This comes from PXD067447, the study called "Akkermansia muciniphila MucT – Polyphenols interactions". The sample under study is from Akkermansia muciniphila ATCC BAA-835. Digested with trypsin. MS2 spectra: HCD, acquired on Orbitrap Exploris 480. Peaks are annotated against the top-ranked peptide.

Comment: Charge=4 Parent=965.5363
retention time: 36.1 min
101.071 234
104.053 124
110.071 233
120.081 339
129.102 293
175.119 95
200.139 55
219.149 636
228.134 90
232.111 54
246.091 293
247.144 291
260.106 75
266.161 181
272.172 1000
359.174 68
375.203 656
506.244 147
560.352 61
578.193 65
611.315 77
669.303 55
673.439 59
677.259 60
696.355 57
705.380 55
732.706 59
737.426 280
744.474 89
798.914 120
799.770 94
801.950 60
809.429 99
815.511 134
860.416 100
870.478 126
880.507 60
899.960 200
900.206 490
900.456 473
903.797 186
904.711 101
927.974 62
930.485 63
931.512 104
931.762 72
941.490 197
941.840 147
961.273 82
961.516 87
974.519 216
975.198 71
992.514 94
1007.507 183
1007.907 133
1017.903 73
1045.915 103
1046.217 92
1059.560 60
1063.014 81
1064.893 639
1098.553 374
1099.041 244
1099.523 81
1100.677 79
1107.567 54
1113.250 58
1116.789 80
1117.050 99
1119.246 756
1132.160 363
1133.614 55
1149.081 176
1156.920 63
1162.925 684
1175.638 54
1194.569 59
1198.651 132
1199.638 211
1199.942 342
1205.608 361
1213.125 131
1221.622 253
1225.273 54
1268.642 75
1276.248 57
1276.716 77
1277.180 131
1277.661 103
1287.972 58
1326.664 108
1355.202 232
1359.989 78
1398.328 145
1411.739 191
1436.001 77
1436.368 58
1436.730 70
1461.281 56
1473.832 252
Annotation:
930.485,y9
1221.622,y12 +PGH
611.315,y12++
1132.160,y22++
1198.651,y35+++
266.161,b2 +HK
696.355,b6
809.429,b7 +I
798.914,b15++
705.380,b20+++
799.770,b23+++ +VIA
931.512,b27+++
129.102,y1-H2O
200.139,y2-H2O
961.516,y19-H2O++
961.273,precursor-NH3++++
104.053,imm. M
110.071,imm. H
Ranking:
- HKAMDLIGDLTLCGKPILGHVIAIKPGHGPNTELTAK, 0.90
Mods: none | Chemical formula: C172H288N48O48S2 | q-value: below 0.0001 | Protein match: Multifunctional fusion protein (lpxC, B2UNL5) | Species: Akkermansia muciniphila | Residues the ladder does not order: H1-K2, A3-L6, G8-K15, P16-H20, V21-A23, I24-K25, P26-G27, G29-K37
Further peaks fit a co-eluting peptide: FVQMYGDVVLGVQKTPDEDHEPFETAIAAIKKER (4+), giving y1 175.119, b2 247.144, b3 375.203, b4 506.244, y4 560.352, b5 669.303, y5 673.439, y6 744.474, y7 815.511, y10 1100.677, b13 1436.730, y13 1473.832